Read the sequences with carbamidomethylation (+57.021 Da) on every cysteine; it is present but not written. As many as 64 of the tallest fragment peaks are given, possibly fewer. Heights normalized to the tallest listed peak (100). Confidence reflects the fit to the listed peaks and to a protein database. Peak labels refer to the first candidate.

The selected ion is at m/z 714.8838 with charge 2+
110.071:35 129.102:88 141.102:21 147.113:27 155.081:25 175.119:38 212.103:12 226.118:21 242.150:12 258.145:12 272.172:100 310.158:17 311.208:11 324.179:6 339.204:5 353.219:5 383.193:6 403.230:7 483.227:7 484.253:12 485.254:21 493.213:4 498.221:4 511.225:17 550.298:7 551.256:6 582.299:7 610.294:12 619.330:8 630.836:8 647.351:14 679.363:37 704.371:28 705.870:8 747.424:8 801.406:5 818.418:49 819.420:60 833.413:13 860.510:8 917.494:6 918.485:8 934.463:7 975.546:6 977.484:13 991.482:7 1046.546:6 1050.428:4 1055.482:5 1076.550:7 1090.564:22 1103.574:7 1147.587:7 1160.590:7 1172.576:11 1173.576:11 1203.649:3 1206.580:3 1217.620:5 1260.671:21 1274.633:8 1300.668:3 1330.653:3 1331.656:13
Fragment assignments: 147.113 -> y1 +K, 619.330 -> y5, 747.424 -> y6 +K, 860.510 -> y7 +I, 975.546 -> y8 +D, 1090.564 -> y9 +D, 1203.649 -> y10 +I, 1260.671 -> y11 +G, 630.836 -> y11++, 679.363 -> y12++ +P, 226.118 -> b3 +APG, 339.204 -> b4 +I, 129.102 -> y1-H2O, 258.145 -> y2-H2O, 141.102 -> a2, 311.208 -> a4, 705.870 -> precursor-H2O++, 383.193 -> int. PGID, 498.221 -> int. PGIDD
Interpretation: APGIDDIKTLEEK
Estimated confidence: confident, 99%
PTMs: none
Elemental formula: C62H105N15O23
Bond coverage: 9 of 12
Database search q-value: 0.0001
Protein: Serine/threonine-protein kinase WNK1 (WNK1, Q9H4A3)

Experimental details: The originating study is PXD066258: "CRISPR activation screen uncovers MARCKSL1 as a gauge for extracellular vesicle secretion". Organism(s): Homo sapiens. Digested with trypsin. Method used for fragmentation: HCD.